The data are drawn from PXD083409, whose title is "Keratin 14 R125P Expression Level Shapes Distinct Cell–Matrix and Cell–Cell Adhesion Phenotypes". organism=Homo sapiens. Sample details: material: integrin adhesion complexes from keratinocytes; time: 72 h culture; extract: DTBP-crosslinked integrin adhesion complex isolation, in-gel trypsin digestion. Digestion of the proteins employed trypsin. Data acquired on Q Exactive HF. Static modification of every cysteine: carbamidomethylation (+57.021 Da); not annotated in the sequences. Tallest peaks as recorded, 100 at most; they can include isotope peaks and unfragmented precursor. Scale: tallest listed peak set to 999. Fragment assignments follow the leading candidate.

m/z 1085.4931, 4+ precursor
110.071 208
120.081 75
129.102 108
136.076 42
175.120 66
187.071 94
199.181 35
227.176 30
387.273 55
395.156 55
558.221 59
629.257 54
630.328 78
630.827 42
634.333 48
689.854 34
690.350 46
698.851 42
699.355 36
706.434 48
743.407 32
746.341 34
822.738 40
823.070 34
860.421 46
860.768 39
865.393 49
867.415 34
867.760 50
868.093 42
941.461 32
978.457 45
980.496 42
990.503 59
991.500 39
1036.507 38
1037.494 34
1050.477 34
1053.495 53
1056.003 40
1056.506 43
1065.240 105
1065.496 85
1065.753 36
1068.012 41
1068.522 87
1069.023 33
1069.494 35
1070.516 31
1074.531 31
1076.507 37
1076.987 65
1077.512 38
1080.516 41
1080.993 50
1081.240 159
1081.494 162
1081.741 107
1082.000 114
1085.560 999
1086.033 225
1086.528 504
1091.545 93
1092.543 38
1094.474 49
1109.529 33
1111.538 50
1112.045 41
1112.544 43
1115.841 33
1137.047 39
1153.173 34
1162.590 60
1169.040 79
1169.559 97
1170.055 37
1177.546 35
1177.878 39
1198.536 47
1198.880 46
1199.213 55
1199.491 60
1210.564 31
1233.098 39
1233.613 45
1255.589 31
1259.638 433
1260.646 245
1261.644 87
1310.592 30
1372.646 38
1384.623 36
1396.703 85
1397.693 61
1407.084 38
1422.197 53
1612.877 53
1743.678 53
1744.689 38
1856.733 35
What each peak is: y1 = 175.120; y3 = 387.273; y9 = 990.503; y10 = 1091.545; y11 = 1162.590; y12 = 1259.638; y12^2 = 630.328; y13 = 1396.703; y13^2 = 698.851; y19^2 = 1068.012; y20^2 = 1111.538; y21^2 = 1169.040; y22^2 = 1233.098; y25^3 = 941.461; y31^3 = 1198.536; b7 = 746.341; y10-NH3 = 1074.531; y13-H2O^2 = 689.854; y13-NH3^2 = 690.350; y21-CH4SO^2 = 1137.047; b4-H2O = 395.156; b5-H2O = 558.221; b6-H2O = 629.257; b8-H2O = 865.393; b9-H2O = 978.457; b10-H2O = 1109.529; b15-H2O = 1743.678; b16-H2O = 1856.733; b24-NH3^2 = 1407.084; precursor-CH4SO^4 = 1069.494; precursor-H2O^4 = 1080.993; precursor-NH3^4 = 1081.240; int(GE) = 187.071; immonium H = 110.071; immonium F = 120.081; immonium Y = 136.076; y12^2 13C = 630.827; y13^2 13C = 699.355; y9 13C = 991.500; y19^2 13C = 1068.522; y19^2 13C2 = 1069.023; precursor-NH3^4 13C = 1081.494; precursor-NH3^4 13C2 = 1081.741; precursor-NH3^4 13C3 = 1082.000; y10 13C = 1092.543; y20^2 13C = 1112.045; y20^2 13C2 = 1112.544; y31^3 13C = 1198.880; y31^3 13C2 = 1199.213; y12 13C = 1260.646; y12 13C2 = 1261.644; b15-H2O 13C = 1744.689
Best candidate: EPGEYAVHIMCDDEDIKDSPYM[+15.9949]AFIHPATGGYNPDLVR, 90%
PTMs: oxidation on M22 | Elemental formula: C190H280N48O63S3 | Monoisotopic mass: 4337.9344 Da | Error: +2.0 ppm | Cleavages seen: 13 of 37 | Taxon: Homo sapiens | Precursor neutral mass: 4337.943 Da | Residues whose order the peaks leave open: E1-V7, H8-D13, E14-I16, P20-I25, G30-D35, L36-V37